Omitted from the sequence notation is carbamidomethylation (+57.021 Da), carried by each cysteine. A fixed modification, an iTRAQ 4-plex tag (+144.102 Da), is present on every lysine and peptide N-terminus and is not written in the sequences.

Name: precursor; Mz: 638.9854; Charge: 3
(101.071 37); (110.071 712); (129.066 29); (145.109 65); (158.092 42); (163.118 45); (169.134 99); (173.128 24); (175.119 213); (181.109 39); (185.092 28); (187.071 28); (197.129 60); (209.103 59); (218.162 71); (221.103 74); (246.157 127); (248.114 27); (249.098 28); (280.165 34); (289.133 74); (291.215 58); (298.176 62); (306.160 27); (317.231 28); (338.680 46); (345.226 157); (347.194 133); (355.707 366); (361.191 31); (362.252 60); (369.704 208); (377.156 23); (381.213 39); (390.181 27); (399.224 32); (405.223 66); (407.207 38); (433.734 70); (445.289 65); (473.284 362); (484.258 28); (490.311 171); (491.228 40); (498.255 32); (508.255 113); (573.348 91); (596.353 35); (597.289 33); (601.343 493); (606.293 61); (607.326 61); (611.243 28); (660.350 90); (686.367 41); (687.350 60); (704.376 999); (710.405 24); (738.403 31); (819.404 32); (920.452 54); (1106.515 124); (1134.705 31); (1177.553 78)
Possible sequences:
  TVQQHAGETDPVTTMR	99%
Modifications: only the fixed ones
Chemical formula: C76[13C]3H131N24[15N]O28S
Error: -2.3 ppm
Intensity explained: 80%
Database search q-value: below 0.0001
Peak labels: 175.12 = y1, 306.16 = y2, 407.21 = y3, 508.26 = y4, 607.33 = y5, 704.38 = y6, 819.40 = y7, 920.45 = y8, 1106.52 = y10, 1177.55 = y11, 246.16 = b1, 345.23 = b2, 473.28 = b3, 601.34 = b4, 738.40 = b5, 369.70 = b5^2+, 405.22 = b6^2+, 433.73 = b7^2+, 498.26 = b8^2+, 606.29 = b10^2+, 158.09 = y1-NH3, 289.13 = y2-NH3, 390.18 = y3-NH3, 491.23 = y4-NH3, 686.37 = y6-H2O, 687.35 = y6-NH3, 361.19 = b5-NH3^2+, 597.29 = b10-H2O^2+, 218.16 = a1, 317.23 = a2, 445.29 = a3, 573.35 = a4, 710.41 = a5, 129.07 = AG internal, 169.13 = PV-CO internal, 181.11 = HA-CO internal, 187.07 = GE internal, 197.13 = PV internal, 209.10 = HA internal, 280.17 = PVT-H2O internal, 298.18 = PVT internal, 399.22 = PVTT internal, 101.07 = Q immonium, 110.07 = H immonium, 145.11 = tag ion

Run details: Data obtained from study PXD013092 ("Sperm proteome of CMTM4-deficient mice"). The sample is from Mus musculus. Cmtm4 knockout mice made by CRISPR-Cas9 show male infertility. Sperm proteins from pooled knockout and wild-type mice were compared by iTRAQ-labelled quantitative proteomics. Experimental condition: material: sperm; itraq mix: Cmtm4 knockout and wild type. enzyme=trypsin. Measured on Q Exactive.